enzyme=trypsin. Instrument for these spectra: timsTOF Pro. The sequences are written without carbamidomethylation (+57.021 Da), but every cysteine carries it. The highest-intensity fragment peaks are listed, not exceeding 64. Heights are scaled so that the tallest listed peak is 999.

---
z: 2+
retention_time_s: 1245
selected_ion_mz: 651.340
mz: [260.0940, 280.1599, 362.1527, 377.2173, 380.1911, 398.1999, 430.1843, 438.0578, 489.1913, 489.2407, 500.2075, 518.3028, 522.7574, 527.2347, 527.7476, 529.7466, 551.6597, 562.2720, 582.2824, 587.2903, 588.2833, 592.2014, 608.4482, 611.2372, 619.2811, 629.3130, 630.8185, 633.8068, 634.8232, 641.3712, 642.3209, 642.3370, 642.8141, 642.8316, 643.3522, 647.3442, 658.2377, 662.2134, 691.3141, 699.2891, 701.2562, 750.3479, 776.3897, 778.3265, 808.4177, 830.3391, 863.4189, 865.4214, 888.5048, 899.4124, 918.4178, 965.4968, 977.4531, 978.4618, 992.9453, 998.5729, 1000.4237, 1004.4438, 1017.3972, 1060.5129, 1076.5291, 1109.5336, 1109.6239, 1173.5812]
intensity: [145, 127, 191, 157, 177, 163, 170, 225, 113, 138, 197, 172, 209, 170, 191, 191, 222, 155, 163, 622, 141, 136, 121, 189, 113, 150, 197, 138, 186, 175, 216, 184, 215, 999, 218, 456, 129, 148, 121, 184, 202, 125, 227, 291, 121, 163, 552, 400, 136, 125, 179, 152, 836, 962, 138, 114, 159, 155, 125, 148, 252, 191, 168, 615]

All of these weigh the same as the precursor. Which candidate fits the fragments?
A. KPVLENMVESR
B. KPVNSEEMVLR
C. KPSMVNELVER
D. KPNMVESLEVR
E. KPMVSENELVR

It is B, KPVNSEEMVLR.

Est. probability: 99%
Identified fragments: 380.1911: y6-NH3++ | 398.1999: internal PVNS | 489.2407: y8++ | 518.3028: y4 | 587.2903: y10++ | 642.3370: parent-H2O++ | 642.8316: parent-NH3++ | 647.3442: y5 | 776.3897: y6 | 863.4189: y7 | 977.4531: y8 | 978.4618: y8 isotope | 1076.5291: y9 | 1109.5336: b10-H2O | 1173.5812: y10